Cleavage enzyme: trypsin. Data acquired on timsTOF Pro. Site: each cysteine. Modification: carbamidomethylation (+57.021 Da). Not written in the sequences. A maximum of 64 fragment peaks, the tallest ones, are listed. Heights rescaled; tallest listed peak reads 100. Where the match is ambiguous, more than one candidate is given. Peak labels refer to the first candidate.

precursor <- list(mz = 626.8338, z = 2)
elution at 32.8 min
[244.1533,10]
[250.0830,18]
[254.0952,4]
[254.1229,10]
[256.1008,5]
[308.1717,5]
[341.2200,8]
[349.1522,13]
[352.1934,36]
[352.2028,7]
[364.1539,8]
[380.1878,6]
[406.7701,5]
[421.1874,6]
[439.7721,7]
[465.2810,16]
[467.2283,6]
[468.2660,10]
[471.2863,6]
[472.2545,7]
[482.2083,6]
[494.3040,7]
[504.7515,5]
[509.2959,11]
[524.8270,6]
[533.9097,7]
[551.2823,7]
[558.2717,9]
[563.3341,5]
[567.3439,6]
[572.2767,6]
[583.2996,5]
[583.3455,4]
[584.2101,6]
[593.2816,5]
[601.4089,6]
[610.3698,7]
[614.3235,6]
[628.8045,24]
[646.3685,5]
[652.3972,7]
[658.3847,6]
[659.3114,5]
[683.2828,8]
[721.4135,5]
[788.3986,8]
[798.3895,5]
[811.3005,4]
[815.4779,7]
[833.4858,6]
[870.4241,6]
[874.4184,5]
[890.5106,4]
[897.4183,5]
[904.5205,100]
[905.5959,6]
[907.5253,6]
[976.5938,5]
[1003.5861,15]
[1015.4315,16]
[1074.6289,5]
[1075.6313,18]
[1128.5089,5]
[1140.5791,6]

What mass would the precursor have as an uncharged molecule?
From (m/z − 1.00728) × 2 we get 1251.653 Da.

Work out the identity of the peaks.
* 250.0830 = y2
* 349.1522 = y3
* 788.3986 = y8
* 352.1934 = b3
* 465.2810 = b4
* 833.4858 = b8
* 904.5205 = b9
* 1003.5861 = b10
* 1074.6289 = b11
* 815.4779 = b8-H2O

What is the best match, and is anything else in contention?
LTHIPTGIAVAC
Est. probability: 99%
Other candidates: none close

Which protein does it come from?
Peptide chain release factor 2 (prfB, B8GWM3), residues 258 to 269.

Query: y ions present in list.
y2, y3 and y8.

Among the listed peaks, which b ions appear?
b3, b4, b8, b9, b10 and b11.

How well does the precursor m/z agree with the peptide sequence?
The mass error is -9.2 ppm, as the calculated m/z is 626.8395.